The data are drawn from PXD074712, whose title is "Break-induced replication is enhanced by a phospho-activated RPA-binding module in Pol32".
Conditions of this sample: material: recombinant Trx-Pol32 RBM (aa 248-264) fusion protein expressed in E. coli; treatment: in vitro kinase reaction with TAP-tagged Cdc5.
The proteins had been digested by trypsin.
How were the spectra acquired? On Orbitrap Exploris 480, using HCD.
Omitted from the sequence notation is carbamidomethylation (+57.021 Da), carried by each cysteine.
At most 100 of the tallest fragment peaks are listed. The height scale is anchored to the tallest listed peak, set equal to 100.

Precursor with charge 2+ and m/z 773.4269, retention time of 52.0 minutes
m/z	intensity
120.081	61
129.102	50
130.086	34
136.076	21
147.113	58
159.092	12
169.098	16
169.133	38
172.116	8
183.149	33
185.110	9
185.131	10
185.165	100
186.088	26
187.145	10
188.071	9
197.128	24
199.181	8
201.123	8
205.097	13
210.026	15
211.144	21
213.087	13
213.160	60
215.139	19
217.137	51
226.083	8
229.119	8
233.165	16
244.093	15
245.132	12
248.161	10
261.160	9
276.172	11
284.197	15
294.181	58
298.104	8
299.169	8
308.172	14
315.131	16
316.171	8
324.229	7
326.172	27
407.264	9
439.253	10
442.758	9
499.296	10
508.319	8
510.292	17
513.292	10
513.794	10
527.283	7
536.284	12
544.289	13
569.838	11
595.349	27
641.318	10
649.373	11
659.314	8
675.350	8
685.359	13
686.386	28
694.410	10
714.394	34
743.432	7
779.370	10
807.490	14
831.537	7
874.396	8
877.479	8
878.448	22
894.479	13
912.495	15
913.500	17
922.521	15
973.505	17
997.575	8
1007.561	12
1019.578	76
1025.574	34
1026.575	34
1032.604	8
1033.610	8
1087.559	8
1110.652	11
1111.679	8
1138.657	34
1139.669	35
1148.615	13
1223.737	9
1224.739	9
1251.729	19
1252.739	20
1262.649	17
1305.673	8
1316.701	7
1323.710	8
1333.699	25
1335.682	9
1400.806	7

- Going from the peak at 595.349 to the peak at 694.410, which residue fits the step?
  With a residue mass of 99.068, valine (V) matches the gap of 99.061.

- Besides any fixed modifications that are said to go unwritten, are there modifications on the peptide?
  Modifications to report: none.

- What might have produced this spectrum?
  VIANEPDLVSFLTK
Chance of being right: 99%
Other contenders: none

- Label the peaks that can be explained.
    120.081 immonium F
  129.102 y1-18
  130.086 y1-17
  147.113 y1
  185.165 a2
  213.160 b2
  248.161 y2
  284.197 b3
  299.169 int(IAN)
  315.131 int(ANE)
  326.172 int(PDL)
  508.319 y4
  510.292 y9(2+)
  527.283 b5
  595.349 y5
  694.410 y6
  807.490 y7
  922.521 y8
  1019.578 y9
  1148.615 y10
  1262.649 y11
  1333.699 y12

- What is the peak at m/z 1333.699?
  Peak m/z 1333.699 -> y12: the last 12 residues (ANEPDLVSFLTK), charge 1+.

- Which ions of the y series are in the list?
  y1, y2, y4, y5, y6, y7, y8, y9, y10, y11 and y12.